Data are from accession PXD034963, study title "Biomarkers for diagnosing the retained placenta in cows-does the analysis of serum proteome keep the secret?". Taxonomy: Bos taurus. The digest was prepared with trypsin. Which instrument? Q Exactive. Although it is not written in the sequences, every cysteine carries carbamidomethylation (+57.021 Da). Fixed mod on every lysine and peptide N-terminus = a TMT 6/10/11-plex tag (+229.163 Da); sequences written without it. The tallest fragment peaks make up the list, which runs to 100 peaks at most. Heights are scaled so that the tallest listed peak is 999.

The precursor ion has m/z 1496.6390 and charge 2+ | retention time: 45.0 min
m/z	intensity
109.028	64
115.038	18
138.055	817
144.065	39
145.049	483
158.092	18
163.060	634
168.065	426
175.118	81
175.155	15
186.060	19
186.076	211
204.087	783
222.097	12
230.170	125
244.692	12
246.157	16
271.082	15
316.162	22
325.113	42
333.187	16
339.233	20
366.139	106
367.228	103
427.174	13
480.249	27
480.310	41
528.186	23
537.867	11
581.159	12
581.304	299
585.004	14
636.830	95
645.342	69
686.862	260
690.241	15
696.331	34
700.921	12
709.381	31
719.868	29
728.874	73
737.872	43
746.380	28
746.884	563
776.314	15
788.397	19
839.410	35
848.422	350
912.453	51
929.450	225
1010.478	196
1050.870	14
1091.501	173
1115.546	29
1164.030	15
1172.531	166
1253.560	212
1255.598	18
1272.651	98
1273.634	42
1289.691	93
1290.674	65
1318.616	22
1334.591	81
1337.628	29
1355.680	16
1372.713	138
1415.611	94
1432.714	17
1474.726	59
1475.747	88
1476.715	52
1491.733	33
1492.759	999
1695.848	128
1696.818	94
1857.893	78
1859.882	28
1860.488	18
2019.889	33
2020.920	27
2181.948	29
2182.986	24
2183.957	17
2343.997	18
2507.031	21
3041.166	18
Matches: {"HLN(HexNAc2Hex8)DTFSAR": "90%"}
Chemical formula: C117[13C]4H195N18[15N]O67; Precursor mass error: +3.1 ppm; Bonds covered: 8 of 8; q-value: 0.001; Neutral mass: 2991.263 Da
Peak annotations:
y1: 175.118
y2: 246.157
y3: 333.187
y4: 480.249
y5: 581.304
y6: 696.331
b1: 367.228
b2: 480.310
b4: 709.381
y1-NH3: 158.092
y3-NH3: 316.162
a1: 339.233
oxonium HexNAc fragment: 138.055
oxonium HexNAc fragment: 144.065
oxonium HexNAc-2H2O: 168.065
oxonium HexNAc-H2O: 186.076
oxonium HexNAc: 204.087
oxonium HexHexNAc: 366.139
oxonium Hex2HexNAc: 528.186
Y0²⁺: 645.342
Y1²⁺: 746.884
Y2²⁺: 848.422
Y3²⁺: 929.450
Y4²⁺: 1010.478
Y5²⁺: 1091.501
Y0: 1289.691
Y1: 1492.759
Y2: 1695.848
Y3: 1857.893
tag ion: 230.170